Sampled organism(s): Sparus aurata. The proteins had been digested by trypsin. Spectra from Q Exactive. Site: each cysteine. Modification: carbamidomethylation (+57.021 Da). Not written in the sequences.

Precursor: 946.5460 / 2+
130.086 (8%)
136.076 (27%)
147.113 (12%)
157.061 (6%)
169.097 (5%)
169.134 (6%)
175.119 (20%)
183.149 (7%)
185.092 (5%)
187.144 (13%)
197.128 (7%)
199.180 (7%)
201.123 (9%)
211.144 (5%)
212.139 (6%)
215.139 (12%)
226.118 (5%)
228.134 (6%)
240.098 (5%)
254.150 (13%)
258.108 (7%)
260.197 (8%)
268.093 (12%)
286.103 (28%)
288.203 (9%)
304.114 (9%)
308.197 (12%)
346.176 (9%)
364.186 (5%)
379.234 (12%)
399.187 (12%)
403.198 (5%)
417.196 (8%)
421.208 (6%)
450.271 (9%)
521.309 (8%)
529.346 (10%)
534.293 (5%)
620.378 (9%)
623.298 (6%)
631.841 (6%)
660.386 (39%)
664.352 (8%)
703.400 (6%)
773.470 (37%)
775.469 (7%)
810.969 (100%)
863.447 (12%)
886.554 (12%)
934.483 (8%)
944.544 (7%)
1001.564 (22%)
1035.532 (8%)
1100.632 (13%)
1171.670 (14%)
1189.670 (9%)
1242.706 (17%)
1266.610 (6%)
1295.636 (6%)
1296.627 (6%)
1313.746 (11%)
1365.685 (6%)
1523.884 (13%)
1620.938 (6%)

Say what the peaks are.
| m/z | ion |
|---|---|
| 147.113 | y1 +K |
| 260.197 | y2 +L |
| 703.400 | y6 |
| 944.544 | y9 +GLA |
| 1001.564 | y10 +G |
| 1100.632 | y11 +V |
| 1171.670 | y12 +A |
| 1242.706 | y13 +A |
| 1313.746 | y14 +A |
| 1523.884 | y16 +PL |
| 1620.938 | y17 +P |
| 810.969 | y17 2+ |
| 130.086 | y1-NH3 |
| 254.150 | b3-H2O |
| 228.134 | internal-AVG |
| 308.197 | internal-LPP |
| 379.234 | internal-PPLA |
| 450.271 | internal-PPLAA |
| 521.309 | internal-PPLAAA |

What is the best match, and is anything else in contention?
GTLPPLAAAVGGLASQEVLK - 0.99